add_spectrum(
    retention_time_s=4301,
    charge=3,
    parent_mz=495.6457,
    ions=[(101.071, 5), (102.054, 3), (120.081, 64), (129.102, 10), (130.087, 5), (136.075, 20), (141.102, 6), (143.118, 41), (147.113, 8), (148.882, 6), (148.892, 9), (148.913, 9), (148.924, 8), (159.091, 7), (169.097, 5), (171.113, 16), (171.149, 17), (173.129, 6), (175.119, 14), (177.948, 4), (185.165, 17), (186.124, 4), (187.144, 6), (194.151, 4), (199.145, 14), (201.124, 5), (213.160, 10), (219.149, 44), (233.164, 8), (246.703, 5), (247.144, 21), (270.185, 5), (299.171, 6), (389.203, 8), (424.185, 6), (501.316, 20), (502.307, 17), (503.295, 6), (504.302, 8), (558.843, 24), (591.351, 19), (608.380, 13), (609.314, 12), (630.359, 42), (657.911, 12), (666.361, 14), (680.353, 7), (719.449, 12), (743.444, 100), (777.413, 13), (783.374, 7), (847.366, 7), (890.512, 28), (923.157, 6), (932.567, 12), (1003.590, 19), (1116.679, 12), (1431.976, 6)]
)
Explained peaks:
120.081	imm F
129.102	y1-H2O
130.087	y1-NH3
143.118	a2
147.113	y1
171.113	b2
270.185	b3
299.171	internal-LAN
502.307	y9++
558.843	y10++
591.351	y5
608.380	y11++
657.911	y12++
719.449	y6
932.567	y8
1003.590	y9
1116.679	y10
Candidate: AVVVLANVKPFTVK, probability 99%
Mods: none; Error: +1.8 ppm; Intensity explained: 35%; Cleavages seen: 8 of 13; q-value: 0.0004; Protein match: methionine--tRNA ligase (TGME49_289300, S8G878); Residues: 847-860; Protein's organism: Toxoplasma gondii; Observed mass: 1483.915 Da

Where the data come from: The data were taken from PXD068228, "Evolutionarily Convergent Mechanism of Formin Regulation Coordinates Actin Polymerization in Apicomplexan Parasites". The sample under study is from Toxoplasma gondii ME49. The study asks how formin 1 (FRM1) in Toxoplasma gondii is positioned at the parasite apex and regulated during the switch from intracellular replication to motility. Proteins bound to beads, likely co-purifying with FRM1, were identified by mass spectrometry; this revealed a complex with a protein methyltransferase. Conditions of this sample: strain: ME49; extract: in-gel tryptic digest. Peptides were generated by digestion with trypsin. Spectra were acquired on Orbitrap Eclipse.